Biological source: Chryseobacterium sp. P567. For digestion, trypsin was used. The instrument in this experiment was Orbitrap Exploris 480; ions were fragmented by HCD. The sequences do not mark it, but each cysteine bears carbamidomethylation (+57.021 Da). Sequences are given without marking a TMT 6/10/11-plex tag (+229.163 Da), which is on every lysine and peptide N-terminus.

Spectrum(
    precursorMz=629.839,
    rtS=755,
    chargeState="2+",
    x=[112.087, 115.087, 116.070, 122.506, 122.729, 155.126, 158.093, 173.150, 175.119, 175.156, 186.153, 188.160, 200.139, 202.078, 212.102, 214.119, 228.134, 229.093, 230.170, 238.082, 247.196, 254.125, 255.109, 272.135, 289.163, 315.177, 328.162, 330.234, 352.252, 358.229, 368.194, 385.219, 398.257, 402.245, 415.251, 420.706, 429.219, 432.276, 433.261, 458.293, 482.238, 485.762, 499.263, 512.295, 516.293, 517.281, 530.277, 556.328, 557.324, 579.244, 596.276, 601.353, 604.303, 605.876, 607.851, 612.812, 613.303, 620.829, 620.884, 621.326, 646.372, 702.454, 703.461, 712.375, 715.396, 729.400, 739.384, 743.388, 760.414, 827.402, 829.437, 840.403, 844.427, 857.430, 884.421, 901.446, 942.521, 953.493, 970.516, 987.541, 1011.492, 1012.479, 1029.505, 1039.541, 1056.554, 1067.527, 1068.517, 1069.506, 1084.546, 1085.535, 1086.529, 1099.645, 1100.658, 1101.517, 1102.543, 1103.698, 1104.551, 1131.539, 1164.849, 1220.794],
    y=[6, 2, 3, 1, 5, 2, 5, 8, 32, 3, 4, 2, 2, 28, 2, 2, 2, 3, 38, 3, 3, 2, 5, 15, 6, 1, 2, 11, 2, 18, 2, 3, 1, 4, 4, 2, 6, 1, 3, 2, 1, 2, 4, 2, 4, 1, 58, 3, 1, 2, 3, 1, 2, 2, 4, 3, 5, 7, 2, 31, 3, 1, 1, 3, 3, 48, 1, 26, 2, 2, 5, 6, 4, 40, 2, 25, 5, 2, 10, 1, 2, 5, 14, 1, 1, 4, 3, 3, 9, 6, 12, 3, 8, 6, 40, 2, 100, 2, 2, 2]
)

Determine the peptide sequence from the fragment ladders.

Precursor m/z 629.839, charge 2+, neutral mass 1257.663 Da.

y series from the C-terminal end, starting value H2O + H+ (19.018):
y1 175.119: +156.101 = R
y2 289.163: +114.044 = N
y3 402.245: +113.082 = L/I
y4 516.293: +114.048 = N
y6 729.400: +213.107 = a gap, perhaps G + R, or N + V
y7 844.427: +115.027 = D
y8 901.446: +57.019 = G
Remainder from the last y ion to MH+: 357.22 = Q with the terminal +229.16

b series | from N-terminus | start H+ (1.007):
b1 358.229: +357.222 = Q with the terminal +229.16
b2 415.251: +57.022 = G
b3 530.277: +115.026 = D
b5 743.388: +213.111 = a gap, perhaps G + R, or N + V
b6 857.430: +114.042 = N
b7 970.516: +113.086 = L/I
The last b ion falls 270.14 short of MH+ minus water, which corresponds to a gap, perhaps N + R

So far the sequence reads QGD<213.111>NLNR, with masses in place of the unread parts. L is written for L/I.

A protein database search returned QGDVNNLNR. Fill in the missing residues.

213.111 Da is VN, whose residues add up to 213.111.
The peptide's calculated mass is 1257.663 Da.

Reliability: 99%
Fragment ions: 175.119 is y1 | 289.163 is y2 | 402.245 is y3 | 516.293 is y4 | 729.400 is y6 | 844.427 is y7 | 901.446 is y8 | 358.229 is b1 | 415.251 is b2 | 530.277 is b3 | 743.388 is b5 | 857.430 is b6 | 970.516 is b7 | 158.093 is y1-NH3 | 272.135 is y2-NH3 | 385.219 is y3-NH3 | 499.263 is y4-NH3 | 613.303 is y5-NH3 | 712.375 is y6-NH3 | 827.402 is y7-NH3 | 884.421 is y8-NH3 | 840.403 is b6-NH3 | 953.493 is b7-NH3 | 1067.527 is b8-NH3 | 330.234 is a1 | 715.396 is a5 | 829.437 is a6 | 942.521 is a7 | 620.829 is prec-H2O++ | 621.326 is prec-NH3++ | 200.139 is internal NL-CO | 214.119 is internal VN | 228.134 is internal NL | 229.093 is internal NN | 328.162 is internal VNN | 112.087 is Imm-R-NH3 | 230.170 is whole tag